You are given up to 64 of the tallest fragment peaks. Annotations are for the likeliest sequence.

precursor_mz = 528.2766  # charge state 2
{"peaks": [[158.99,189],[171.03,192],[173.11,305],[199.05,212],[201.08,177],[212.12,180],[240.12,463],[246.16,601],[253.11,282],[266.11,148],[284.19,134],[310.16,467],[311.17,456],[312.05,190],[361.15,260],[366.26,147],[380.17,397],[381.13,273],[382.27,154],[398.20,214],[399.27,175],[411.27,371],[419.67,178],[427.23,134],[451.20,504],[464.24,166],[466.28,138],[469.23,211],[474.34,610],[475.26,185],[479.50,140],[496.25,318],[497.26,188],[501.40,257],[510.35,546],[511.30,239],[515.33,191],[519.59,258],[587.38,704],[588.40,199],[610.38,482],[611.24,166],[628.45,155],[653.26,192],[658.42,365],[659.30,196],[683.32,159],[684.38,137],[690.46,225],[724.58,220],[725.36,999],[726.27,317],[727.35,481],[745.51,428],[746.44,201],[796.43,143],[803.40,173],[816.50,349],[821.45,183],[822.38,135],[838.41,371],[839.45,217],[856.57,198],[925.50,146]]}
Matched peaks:
- 246.16: y2
- 361.15: y3
- 474.34: y4
- 587.38: y5
- 658.42: y6
- 745.51: y7
- 816.50: y8
- 240.12: b2
- 398.20: b4
- 469.23: b5
- 380.17: b4-H2O
- 451.20: b5-H2O
- 212.12: a2
- 519.59: prec-H2O²⁺
- 475.26: y4 M+1
- 588.40: y5 M+1
- 659.30: y6 M+1
- 746.44: y7 M+1
Peptide: [Gln->pyro-Glu]-QQASAIIDAR
Match confidence: 99%
Mods: cyclisation to pyroglutamate on the N-terminus
Mass error: -2.0 ppm
Backbone bonds with an ion: 7 of 9
Order taken from the database: Q1-Q2, A9-R10

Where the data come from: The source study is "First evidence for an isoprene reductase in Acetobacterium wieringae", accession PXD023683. Proteolysis was carried out with trypsin. These are HCD spectra acquired on Orbitrap Fusion Lumos. Expect fragment mass errors of up to 0.5 m/z.